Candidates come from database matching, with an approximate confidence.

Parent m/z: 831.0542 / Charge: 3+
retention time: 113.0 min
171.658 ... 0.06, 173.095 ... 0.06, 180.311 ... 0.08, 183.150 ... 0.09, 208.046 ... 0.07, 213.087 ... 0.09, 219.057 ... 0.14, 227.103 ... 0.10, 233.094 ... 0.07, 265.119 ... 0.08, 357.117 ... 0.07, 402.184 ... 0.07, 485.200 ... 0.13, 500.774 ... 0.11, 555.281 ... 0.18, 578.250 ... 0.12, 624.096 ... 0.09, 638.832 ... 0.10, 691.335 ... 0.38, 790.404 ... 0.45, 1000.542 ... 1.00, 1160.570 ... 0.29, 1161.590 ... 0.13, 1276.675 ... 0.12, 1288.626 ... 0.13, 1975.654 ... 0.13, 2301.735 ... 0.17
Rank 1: YEPDSANPDTLQC[Carbamidomethyl]PIVLC[Carbamidomethyl]GWR - very likely
Mods: carbamidomethylation on C13 and carbamidomethylation on C18 | Elemental formula: C108H163N29O35S2 | Error: +4.0 ppm | Cleavages seen: 6 of 20 | Source protein: RNA cytosine C(5)-methyltransferase NSUN2 (Nsun2, Q1HFZ0) | Neutral mass: 2490.141 Da | Order taken from the database: Y1-L11, P14-I15, C18-R21
Ions assigned: 578.250 -> y4, 691.335 -> y5, 790.404 -> y6, 1000.542 -> y8, 500.774 -> y8++, 1160.570 -> y9, 1288.626 -> y10, 265.119 -> a2, 213.087 -> internal PD, 227.103 -> internal EP, 485.200 -> internal PDSAN, 555.281 -> internal PDTLQ

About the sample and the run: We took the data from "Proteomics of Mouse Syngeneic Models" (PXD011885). Sample source (organism): Mus musculus. Sample conditions: strain: EL4; tumor type: T cell lymphoma; extract: membrane-enriched fraction. Peptides were produced with trypsin as the protease. Fragmentation: HCD; instrument: Q Exactive.